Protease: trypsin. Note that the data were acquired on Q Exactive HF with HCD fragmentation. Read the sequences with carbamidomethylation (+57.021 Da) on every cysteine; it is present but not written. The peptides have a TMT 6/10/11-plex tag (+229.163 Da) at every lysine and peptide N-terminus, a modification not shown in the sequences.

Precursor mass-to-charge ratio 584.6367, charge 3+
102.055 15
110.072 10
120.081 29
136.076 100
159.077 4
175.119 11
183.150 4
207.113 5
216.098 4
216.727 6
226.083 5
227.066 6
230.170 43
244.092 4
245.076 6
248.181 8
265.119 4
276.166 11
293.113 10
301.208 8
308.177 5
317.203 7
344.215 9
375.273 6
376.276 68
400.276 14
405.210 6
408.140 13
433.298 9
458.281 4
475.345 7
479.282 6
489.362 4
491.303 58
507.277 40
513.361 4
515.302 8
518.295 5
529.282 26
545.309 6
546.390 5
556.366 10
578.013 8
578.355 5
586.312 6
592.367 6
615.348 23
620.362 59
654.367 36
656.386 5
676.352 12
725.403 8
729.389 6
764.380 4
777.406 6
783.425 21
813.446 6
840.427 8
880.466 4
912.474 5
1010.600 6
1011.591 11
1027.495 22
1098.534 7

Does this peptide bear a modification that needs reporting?
No, none.

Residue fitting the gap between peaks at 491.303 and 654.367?
For a gap of 163.064, the match is tyrosine (Y), with residue mass 163.063.

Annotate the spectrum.
376.276 y1 +K | 491.303 y2 +D | 654.367 y3 +Y | 725.403 y4 +A | 840.427 y5 +D | 344.215 b1 +N | 507.277 b2 +Y | 620.362 b3 +I | 783.425 b4 +Y | 912.474 b5 +E | 1027.495 b6 +D | 1098.534 b7 +A | 479.282 a2 | 592.367 a3 | 227.066 internal ED-H2O | 245.076 internal ED | 265.119 internal YE-CO | 293.113 internal YE | 408.140 internal YED | 102.055 immonium E | 136.076 immonium Y | 230.170 whole tag

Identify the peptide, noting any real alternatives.
1. NYIYEDAYDK - 99%
Probably mixed in: SPDFTNENPLETR [z=3] - 175.119 y1 | 276.166 y2 | 405.210 y3 | 518.295 y4 | 529.282 b3 | 615.348 y5 | 676.352 b4 | 729.389 y6